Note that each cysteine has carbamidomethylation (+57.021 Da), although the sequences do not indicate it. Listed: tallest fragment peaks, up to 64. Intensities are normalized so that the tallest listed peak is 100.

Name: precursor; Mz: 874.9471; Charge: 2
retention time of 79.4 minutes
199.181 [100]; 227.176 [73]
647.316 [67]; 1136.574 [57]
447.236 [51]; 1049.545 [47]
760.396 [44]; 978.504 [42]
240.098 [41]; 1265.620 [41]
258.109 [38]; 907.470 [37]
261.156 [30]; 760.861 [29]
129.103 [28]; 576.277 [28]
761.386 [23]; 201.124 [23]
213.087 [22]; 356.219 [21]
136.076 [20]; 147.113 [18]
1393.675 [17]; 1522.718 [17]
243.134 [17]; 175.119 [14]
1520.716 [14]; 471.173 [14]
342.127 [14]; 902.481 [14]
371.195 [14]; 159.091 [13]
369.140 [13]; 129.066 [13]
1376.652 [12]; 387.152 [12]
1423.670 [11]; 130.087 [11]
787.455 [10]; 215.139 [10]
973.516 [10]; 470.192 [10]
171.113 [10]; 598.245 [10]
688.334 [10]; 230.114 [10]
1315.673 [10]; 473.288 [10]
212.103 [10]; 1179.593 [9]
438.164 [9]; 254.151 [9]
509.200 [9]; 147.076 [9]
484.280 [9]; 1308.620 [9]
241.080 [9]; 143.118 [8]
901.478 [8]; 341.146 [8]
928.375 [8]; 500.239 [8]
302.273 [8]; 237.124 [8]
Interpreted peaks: 147.113 y1 +K; 261.156 y2 +N; 447.236 y3 +W; 576.277 y4 +E; 647.316 y5 +A; 760.396 y6 +I; 907.470 y7 +F; 978.504 y8 +A; 1049.545 y9 +A; 1136.574 y10 +S; 1265.620 y11 +E; 1393.675 y12 +Q; 1522.718 y13 +E; 227.176 b2 +LL; 356.219 b3 +E; 484.280 b4 +Q; 129.103 y1-H2O; 130.087 y1-NH3; 1376.652 y12-NH3; 688.334 y12-H2O^2+; 199.181 a2; 212.103 internal-SAA-H2O; 215.139 internal-LE-CO; 230.114 internal-SAA; 240.098 internal-EQ-H2O; 243.134 internal-LE; 258.109 internal-EQ; 369.140 internal-EQE-H2O; 371.195 internal-LEQ; 387.152 internal-EQE; 500.239 internal-LEQE; 159.091 immonium W
Best match: LLEQESAAFIAEWNK [99%]
Modifications: none; Elemental formula: C80H121N19O25; Theoretical neutral mass: 1747.8781 Da; Precursor error: +0.9 ppm; Explained intensity: 71%; Order not shown by the fragments: none

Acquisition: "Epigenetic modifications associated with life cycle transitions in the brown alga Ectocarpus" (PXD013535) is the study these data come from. The sample comes from Ectocarpus siliculosus. The sample: strain: Ec32; material: histones from isolated nuclei; extract: acid-extracted histones, SDS-PAGE gel band, protease digest. Enzyme used for proteolysis: trypsin. MS instrument: Q Exactive HF-X | fragmentation: HCD.